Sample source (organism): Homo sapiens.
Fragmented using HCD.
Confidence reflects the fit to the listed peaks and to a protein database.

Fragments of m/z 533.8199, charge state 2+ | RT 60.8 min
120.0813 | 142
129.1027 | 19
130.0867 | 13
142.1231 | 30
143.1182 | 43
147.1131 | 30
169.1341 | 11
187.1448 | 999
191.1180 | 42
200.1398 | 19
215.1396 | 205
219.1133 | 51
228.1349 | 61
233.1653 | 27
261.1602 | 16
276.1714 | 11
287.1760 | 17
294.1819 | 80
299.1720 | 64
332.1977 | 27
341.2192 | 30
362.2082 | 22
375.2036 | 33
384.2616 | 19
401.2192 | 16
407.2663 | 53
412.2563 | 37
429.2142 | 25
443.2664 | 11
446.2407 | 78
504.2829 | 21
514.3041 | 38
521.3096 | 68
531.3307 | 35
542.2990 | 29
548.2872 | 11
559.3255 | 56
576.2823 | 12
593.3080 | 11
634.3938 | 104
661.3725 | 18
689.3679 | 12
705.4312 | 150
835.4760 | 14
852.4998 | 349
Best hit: TLFALNLFK (very strong)
Modified residues: none
Formula: C53H83N11O12
Theoretical neutral mass: 1065.6223 Da
Explained intensity: 87%
Backbone bonds with an ion: 7 of 8
Source protein: Plasminogen activator inhibitor 2 (SERPINB2, P05120)
Organism: Homo sapiens
Measured neutral mass: 1065.625 Da
Marked peaks:
120.0813 | 142 <F immonium>
129.1027 | 19 <y1-H2O>
130.0867 | 13 <y1-NH3>
142.1231 | 30 <none>
143.1182 | 43 <none>
147.1131 | 30 <y1>
169.1341 | 11 <none>
187.1448 | 999 <a2>
191.1180 | 42 <int. FA-CO>
200.1398 | 19 <int. LN-CO>
215.1396 | 205 <b2>
219.1133 | 51 <int. FA>
228.1349 | 61 <int. LN>
233.1653 | 27 <none>
261.1602 | 16 <y4++>
276.1714 | 11 <y2-H2O>
287.1760 | 17 <none>
294.1819 | 80 <y2>
299.1720 | 64 <int. ALN>
332.1977 | 27 <int. LFA>
341.2192 | 30 <int. LNL>
362.2082 | 22 <b3>
375.2036 | 33 <int. NLF>
384.2616 | 19 <none>
401.2192 | 16 <none>
407.2663 | 53 <y3>
412.2563 | 37 <int. ALNL>
429.2142 | 25 <none>
443.2664 | 11 <none>
446.2407 | 78 <int. FALN>
504.2829 | 21 <y4-NH3>
514.3041 | 38 <none>
521.3096 | 68 <y4>
531.3307 | 35 <none>
542.2990 | 29 <none>
548.2872 | 11 <none>
559.3255 | 56 <none>
576.2823 | 12 <none>
593.3080 | 11 <none>
634.3938 | 104 <y5>
661.3725 | 18 <none>
689.3679 | 12 <none>
705.4312 | 150 <y6>
835.4760 | 14 <y7-NH3>
852.4998 | 349 <y7>